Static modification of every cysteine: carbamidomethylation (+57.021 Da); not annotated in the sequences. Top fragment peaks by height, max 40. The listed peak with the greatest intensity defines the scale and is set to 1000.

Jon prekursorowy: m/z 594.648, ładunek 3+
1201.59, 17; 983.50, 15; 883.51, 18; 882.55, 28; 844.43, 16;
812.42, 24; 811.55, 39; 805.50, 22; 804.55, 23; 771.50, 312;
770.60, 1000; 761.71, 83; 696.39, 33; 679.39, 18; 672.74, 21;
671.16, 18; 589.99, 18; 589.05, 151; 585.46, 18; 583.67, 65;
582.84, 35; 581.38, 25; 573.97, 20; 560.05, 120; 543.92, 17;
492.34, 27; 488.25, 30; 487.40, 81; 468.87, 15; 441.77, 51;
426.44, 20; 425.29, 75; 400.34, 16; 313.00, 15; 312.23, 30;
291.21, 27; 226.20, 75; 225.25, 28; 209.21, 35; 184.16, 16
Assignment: NKPVVNFTADDGVIHR
ID confidence: very high
Other contenders: nothing close
Modifications: none; Monoisotopic mass: 1780.9220 Da; Backbone bonds with an ion: 7 of 15; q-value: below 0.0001; Measured neutral mass: 1780.922 Da; Residues whose order the peaks leave open: N1-K2, P3-F7, T8-A9, G12-V13, I14-H15
Explained peaks:
b2-H2O 225.25
b2-NH3 226.20
y5^2 291.21
y3 425.29
y3 13C 426.44
y9^2 492.34
y5 581.38
precursor-H2O^3 589.05
y6 696.39
y14-H2O^2 761.71
y14^2 770.60
b15^2 804.55
y7 811.55
y7 13C 812.42
y9 983.50
b11 1201.59

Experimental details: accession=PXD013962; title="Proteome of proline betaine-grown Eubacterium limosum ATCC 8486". The sample originates from Eubacterium limosum. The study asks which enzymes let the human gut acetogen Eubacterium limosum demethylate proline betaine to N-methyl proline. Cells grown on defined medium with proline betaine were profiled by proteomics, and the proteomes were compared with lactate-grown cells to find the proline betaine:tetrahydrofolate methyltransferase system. Anaerobic cultures harvested at OD600 0.45; cryogrinding, RIPA and urea/thiourea lysis, TCA precipitation, trypsin digestion; 2D LC (high-pH C18, 8 fractions, then low-pH C18) on Orbitrap Fusion with CID/ETD ion-trap MS2. Sample conditions: strain: ATCC 8486; material: cells; medium: defined medium with 50 mM proline betaine; treatment: growth substrate proline betaine. Digestion: trypsin. Spectrometer: Orbitrap Fusion. The fragment scans are low resolution (about ±0.5 m/z).